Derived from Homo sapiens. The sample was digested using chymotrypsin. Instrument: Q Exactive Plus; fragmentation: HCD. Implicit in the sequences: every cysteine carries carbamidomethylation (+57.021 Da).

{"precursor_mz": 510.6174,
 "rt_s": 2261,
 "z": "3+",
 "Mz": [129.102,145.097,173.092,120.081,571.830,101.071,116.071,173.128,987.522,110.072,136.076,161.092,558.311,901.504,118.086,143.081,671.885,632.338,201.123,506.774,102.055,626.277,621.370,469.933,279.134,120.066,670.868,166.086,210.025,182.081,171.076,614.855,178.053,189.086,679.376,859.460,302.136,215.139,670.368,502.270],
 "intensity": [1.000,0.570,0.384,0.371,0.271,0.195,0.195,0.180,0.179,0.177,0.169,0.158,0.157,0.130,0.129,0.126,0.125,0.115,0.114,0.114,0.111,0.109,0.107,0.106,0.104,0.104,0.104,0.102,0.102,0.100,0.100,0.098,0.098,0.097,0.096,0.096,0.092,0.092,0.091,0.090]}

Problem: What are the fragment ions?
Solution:
101.07 → Q immonium
102.06 → E immonium
118.09 → y1
145.10 → a2
173.09 → b2
302.14 → b3
558.31 → y10 2+
614.86 → y11 2+
632.34 → y6
670.37 → y12-H2O 2+
670.87 → y12-NH3 2+
679.38 → y12 2+
859.46 → y8
987.52 → y9

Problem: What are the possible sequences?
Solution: TAEIKQNLERGTAV
Confidence in the match: very likely
Other candidates: -